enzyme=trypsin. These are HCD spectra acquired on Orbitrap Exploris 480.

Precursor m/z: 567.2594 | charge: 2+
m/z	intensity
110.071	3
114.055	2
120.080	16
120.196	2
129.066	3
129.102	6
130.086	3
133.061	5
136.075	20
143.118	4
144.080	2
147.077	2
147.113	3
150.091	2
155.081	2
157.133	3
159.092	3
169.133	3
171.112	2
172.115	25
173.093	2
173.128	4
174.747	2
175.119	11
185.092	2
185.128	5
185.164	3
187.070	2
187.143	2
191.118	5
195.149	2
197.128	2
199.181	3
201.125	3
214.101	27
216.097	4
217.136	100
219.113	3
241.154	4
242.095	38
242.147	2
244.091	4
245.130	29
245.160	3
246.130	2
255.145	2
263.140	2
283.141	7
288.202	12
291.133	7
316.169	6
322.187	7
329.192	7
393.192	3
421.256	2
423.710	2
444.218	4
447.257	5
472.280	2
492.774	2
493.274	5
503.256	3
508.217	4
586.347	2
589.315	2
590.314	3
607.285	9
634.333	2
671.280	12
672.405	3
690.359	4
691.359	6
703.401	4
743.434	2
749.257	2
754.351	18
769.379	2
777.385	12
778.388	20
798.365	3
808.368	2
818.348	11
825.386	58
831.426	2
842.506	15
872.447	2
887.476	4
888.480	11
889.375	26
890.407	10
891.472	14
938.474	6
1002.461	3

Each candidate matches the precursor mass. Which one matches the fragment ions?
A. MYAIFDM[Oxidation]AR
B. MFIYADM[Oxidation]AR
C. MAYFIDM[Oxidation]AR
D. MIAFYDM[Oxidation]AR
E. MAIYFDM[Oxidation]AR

MIAFYDM[Oxidation]AR, listed as D. b and y ions with a match: 4 for A, 4 for B, 4 for C, 9 for D and 6 for E.

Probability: 0.99
Peak identities:
120.080,imm. F
136.075,imm. Y
175.119,y1
217.136,a2
245.130,b2
316.169,b3
329.192,y3-CH4SO
393.192,y3
444.218,y4-CH4SO
508.217,y4
607.285,y5-CH4SO
671.280,y5
754.351,y6-CH4SO
818.348,y6
825.386,y7-CH4SO
889.375,y7
938.474,y8-CH4SO
1002.461,y8